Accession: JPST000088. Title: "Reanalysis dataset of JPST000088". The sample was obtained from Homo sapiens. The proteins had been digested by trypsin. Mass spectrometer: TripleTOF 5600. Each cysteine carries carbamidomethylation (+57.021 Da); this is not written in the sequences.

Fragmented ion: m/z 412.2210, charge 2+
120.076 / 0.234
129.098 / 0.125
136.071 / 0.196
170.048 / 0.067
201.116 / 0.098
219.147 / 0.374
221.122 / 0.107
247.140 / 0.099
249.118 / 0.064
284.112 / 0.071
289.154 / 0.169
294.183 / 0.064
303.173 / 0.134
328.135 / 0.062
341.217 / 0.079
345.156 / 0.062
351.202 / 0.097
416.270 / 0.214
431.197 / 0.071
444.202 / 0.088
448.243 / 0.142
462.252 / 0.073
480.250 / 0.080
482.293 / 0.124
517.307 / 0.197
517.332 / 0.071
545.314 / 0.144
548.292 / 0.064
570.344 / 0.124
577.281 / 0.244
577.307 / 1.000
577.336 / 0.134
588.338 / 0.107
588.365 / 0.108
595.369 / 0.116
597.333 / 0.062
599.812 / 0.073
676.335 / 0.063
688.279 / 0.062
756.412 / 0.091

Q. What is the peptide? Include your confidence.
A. FVPEGFK
ID confidence: highly likely, 95%

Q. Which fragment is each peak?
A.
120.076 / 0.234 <?>
129.098 / 0.125 <?>
136.071 / 0.196 <?>
170.048 / 0.067 <?>
201.116 / 0.098 <?>
219.147 / 0.374 <a2>
221.122 / 0.107 <?>
247.140 / 0.099 <b2>
249.118 / 0.064 <?>
284.112 / 0.071 <?>
289.154 / 0.169 <y5²⁺>
294.183 / 0.064 <y2>
303.173 / 0.134 <?>
328.135 / 0.062 <?>
341.217 / 0.079 <?>
345.156 / 0.062 <?>
351.202 / 0.097 <y3>
416.270 / 0.214 <?>
431.197 / 0.071 <internal-PEGF>
444.202 / 0.088 <?>
448.243 / 0.142 <?>
462.252 / 0.073 <?>
480.250 / 0.080 <y4>
482.293 / 0.124 <?>
517.307 / 0.197 <?>
517.332 / 0.071 <?>
545.314 / 0.144 <?>
548.292 / 0.064 <?>
570.344 / 0.124 <?>
577.281 / 0.244 <?>
577.307 / 1.000 <y5>
577.336 / 0.134 <?>
588.338 / 0.107 <?>
588.365 / 0.108 <?>
595.369 / 0.116 <?>
597.333 / 0.062 <?>
599.812 / 0.073 <?>
676.335 / 0.063 <?>
688.279 / 0.062 <?>
756.412 / 0.091 <?>

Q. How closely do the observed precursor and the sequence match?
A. We calculate m/z 412.2211, so the error is -0.2 ppm.

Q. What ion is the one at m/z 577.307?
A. What appears at m/z 577.307 is y5, namely the last 5 residues (PEGFK), charge 1+.

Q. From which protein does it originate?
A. [F-actin]-monooxygenase MICAL1 (MICAL1, Q8TDZ2), residues 222 to 228.

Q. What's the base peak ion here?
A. What appears at m/z 577.307 is y5, namely the last 5 residues (PEGFK), charge 1+.